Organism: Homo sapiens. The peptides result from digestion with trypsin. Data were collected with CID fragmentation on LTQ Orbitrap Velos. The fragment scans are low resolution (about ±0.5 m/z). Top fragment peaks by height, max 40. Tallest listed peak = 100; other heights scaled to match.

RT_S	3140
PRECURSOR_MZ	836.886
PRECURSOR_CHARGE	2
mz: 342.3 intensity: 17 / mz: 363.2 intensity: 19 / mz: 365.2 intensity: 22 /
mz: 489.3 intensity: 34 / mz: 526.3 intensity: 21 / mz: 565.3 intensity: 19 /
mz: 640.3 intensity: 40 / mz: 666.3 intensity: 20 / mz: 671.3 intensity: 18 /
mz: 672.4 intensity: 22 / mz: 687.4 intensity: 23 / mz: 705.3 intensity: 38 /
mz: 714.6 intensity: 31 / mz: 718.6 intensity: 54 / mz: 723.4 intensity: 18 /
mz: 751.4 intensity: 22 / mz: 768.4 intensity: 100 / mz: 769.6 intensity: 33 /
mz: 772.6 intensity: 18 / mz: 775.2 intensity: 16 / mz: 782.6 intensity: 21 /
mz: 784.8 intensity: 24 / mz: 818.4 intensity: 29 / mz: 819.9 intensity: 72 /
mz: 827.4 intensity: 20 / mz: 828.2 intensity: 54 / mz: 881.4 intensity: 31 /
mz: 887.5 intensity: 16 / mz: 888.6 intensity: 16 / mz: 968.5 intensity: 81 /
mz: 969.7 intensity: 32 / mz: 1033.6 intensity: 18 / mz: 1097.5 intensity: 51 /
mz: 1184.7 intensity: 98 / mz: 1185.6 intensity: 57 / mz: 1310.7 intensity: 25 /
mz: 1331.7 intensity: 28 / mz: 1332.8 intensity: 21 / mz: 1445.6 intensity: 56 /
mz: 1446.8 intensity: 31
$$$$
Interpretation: NINFSESIQNYTDK [99%]
Intensity explained: 70% | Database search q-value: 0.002 | Protein's organism: Homo sapiens | Order not shown by the fragments: N1-I2, T12-K14
Marked peaks: {"342.3": "b3", "363.2": "y3", "489.3": "b4", "526.3": "y4", "640.3": "y5", "666.3": "y11^2", "687.4": "b6-H2O", "705.3": "b6", "723.4": "y12^2", "751.4": "y6-NH3", "768.4": "y6", "828.2": "prec-H2O^2", "881.4": "y7", "887.5": "b8-H2O", "968.5": "y8", "969.7": "y8 M+1", "1033.6": "b9", "1097.5": "y9", "1184.7": "y10", "1185.6": "y10 M+1", "1310.7": "b11", "1331.7": "y11", "1332.8": "y11 M+1", "1445.6": "y12", "1446.8": "y12 M+1"}